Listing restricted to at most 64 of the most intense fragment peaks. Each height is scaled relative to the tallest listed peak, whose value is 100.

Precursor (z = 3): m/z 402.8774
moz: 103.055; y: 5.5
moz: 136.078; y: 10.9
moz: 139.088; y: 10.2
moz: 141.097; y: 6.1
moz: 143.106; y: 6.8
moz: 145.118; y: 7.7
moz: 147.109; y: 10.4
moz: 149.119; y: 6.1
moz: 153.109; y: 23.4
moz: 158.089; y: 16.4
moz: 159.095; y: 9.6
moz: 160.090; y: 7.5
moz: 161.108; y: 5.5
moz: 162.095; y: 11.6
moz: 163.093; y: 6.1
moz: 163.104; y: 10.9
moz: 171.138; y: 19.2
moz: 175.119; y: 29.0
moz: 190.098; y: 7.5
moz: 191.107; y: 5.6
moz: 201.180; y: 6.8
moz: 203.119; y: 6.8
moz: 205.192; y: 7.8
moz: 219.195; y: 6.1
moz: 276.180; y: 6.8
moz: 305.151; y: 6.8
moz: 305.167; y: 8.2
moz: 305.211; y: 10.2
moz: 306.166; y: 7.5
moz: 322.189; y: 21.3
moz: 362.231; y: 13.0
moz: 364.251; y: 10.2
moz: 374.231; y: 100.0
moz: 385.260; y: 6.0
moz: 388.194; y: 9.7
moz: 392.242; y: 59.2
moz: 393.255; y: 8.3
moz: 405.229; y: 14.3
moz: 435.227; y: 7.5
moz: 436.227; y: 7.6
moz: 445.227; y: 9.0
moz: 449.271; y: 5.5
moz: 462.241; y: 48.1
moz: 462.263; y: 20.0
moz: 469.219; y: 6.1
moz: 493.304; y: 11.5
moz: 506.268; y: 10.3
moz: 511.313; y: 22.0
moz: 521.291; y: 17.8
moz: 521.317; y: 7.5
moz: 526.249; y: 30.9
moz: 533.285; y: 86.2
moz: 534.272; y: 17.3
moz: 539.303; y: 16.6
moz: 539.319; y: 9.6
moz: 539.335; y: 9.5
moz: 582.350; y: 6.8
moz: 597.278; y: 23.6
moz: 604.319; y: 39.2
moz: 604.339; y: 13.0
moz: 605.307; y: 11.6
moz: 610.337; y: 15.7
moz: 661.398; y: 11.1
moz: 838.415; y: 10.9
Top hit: (+304.21)-SFAAGM(+15.99)FR [0.99]
Modified residues: an iTRAQ 8-plex tag on the N-terminus and oxidation on M6
Elemental formula: C47[13C]7H83N14[15N]O14S
Monoisotopic mass: 1205.6170 Da
Mass error: -5.5 ppm
Intensity explained: 38%
Backbone bonds with an ion: 7 of 7
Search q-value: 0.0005
Protein's organism: Felis catus
Neutral mass: 1205.610 Da
Order not fixed by the main ion series: none
Peak identities: 175.119 y1+ | 322.189 y2+ | 469.219 y3+ | 526.249 y4+ | 597.278 y5+ | 392.242 b1+ | 539.319 b2+ | 305.167 y2-NH3+ | 405.229 y3-CH4SO+ | 533.285 y5-CH4SO+ | 604.319 y6-CH4SO+ | 364.251 a1+ | 511.313 a2+ | 582.350 a3+ | 305.211 intact tag

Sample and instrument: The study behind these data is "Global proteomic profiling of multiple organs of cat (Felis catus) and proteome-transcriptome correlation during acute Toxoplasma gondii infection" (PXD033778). The sample material stems from Felis catus. Sample details: time: 7 days post-infection. The protease used was trypsin. Instrument: TripleTOF 5600.